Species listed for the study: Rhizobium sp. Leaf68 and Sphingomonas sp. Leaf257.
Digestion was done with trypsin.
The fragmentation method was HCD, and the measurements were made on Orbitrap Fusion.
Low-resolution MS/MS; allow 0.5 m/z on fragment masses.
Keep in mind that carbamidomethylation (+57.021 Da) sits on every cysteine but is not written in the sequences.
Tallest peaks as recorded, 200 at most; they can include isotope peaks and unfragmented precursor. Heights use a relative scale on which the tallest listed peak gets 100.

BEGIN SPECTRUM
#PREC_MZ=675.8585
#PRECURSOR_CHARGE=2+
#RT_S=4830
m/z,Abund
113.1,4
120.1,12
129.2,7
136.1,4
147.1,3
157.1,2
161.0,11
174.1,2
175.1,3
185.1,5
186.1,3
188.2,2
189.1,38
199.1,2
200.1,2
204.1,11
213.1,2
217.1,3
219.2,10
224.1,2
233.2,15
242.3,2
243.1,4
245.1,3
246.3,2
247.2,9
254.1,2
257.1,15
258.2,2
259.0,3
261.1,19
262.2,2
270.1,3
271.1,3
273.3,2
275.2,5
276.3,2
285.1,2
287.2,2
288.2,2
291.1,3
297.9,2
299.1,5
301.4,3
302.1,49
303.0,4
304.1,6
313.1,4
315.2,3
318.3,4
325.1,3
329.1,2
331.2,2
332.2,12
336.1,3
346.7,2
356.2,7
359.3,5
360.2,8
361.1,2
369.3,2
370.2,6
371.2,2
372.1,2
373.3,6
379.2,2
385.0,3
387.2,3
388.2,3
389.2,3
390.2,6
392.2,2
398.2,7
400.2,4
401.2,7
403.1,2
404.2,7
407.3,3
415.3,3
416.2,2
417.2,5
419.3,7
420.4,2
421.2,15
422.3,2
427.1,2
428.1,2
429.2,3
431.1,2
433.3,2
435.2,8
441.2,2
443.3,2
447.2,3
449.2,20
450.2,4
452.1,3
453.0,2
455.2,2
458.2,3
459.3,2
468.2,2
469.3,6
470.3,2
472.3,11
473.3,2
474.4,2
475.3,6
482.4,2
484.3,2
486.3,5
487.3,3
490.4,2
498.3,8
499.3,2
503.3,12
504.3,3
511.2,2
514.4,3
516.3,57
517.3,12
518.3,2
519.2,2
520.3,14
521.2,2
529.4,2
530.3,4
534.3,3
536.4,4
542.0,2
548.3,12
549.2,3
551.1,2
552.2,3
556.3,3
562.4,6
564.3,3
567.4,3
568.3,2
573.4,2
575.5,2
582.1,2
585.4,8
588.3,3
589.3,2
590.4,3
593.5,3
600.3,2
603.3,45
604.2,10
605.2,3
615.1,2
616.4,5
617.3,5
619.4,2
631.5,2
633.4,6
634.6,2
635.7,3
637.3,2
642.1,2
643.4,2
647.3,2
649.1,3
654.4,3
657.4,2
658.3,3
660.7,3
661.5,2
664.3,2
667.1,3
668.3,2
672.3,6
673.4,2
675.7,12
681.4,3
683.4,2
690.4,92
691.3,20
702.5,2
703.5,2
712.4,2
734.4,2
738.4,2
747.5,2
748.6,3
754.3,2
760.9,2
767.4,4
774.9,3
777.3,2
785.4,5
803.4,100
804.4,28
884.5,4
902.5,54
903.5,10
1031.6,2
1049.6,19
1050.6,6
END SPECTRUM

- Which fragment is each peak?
  - 147.1: y1
- 204.1: y2
- 275.2: y3
- 332.2: y4
- 419.3: y5
- 516.3: y6
- 603.3: y7
- 690.4: y8
- 803.4: y9
- 902.5: y10
- 1049.6: y11
- 189.1: b2
- 302.1: b3
- 449.2: b4
- 548.3: b5
- 257.1: y3-H2O
- 498.3: y6-H2O
- 585.4: y7-H2O
- 672.3: y8-H2O
- 785.4: y9-H2O
- 884.5: y10-H2O
- 530.3: b5-H2O
- 161.0: a2
- 421.2: a4
- 520.3: a5
- 633.4: a6
- 120.1: imm. F
- 420.4: y5 isotope
- 450.2: b4 isotope
- 517.3: y6 isotope
- 549.2: b5 isotope
- 604.2: y7 isotope
- 691.3: y8 isotope
- 804.4: y9 isotope
- 903.5: y10 isotope
- 1050.6: y11 isotope

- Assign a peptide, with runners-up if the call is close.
  GMLFVLSSPSGAGK
Reliability: very strong

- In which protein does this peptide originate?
  Guanylate kinase (gmk, A0A7Y7QSW9, Sphingomonas sanguinis), residues 18 to 31.

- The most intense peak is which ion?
  m/z 803.4: y9, the last 9 residues (LSSPSGAGK), charge 1+.